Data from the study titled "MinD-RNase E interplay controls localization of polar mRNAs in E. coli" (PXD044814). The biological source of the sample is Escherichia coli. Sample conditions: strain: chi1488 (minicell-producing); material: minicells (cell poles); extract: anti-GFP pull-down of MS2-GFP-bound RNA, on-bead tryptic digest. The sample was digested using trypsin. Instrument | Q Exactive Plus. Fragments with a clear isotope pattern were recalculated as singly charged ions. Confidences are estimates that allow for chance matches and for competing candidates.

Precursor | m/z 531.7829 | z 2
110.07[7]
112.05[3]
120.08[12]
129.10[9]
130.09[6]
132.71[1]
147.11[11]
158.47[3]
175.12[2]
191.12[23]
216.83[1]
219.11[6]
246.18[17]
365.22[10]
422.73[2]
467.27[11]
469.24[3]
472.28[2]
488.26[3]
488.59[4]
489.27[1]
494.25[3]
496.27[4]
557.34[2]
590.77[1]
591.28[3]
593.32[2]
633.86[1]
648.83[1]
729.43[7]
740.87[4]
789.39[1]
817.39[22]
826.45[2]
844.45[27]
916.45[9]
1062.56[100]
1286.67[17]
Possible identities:
1. AFDTRPEVK - 0.99
PTMs: none
Bond coverage: 6 of 8
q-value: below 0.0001
Order taken from the database: T4-R5, P6-E7
What each peak is:
- 120.08: immonium F
- 129.10: y1-H2O
- 130.09: y1-NH3
- 147.11: y1
- 191.12: a2
- 219.11: b2
- 246.18: y2
- 365.22: y6 2+
- 422.73: y7 2+
- 472.28: y4
- 496.27: y8 2+
- 591.28: b5
- 729.43: y6
- 789.39: a7
- 817.39: b7
- 826.45: y7-H2O
- 844.45: y7
- 916.45: b8
- 1062.56: precursor